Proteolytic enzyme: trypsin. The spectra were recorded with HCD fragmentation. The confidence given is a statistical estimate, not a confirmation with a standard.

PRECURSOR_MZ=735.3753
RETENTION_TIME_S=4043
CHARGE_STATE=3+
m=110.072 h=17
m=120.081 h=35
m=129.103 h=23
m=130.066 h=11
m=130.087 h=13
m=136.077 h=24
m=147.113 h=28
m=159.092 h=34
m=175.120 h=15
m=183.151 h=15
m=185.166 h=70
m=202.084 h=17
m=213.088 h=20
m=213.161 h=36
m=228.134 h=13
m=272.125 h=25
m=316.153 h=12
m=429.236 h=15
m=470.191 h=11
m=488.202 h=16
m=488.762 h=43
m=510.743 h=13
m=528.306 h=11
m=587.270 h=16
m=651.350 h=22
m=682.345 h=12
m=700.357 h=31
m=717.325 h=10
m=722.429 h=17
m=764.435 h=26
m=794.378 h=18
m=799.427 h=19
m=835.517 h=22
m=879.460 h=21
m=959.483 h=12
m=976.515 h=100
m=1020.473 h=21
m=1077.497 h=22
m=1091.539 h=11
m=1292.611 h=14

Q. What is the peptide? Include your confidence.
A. LVTDVGDVINSDPDINNYLK (99%)

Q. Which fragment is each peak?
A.
147.113,y1
651.350,y5
764.435,y6
879.460,y7
976.515,y8
488.762,y8++
1091.539,y9
1292.611,y11
213.161,b2
429.236,b4
528.306,b5
700.357,b7
799.427,b8
129.103,y1-H2O
130.087,y1-NH3
959.483,y8-NH3
682.345,b7-H2O
185.166,a2
202.084,internal NS
213.088,internal DP
228.134,internal IN
272.125,internal DVG
316.153,internal VTD
717.325,internal PDINNY
136.077,imm. Y

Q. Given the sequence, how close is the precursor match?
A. The calculated value is m/z 735.3742, and the resulting error is +1.5 ppm.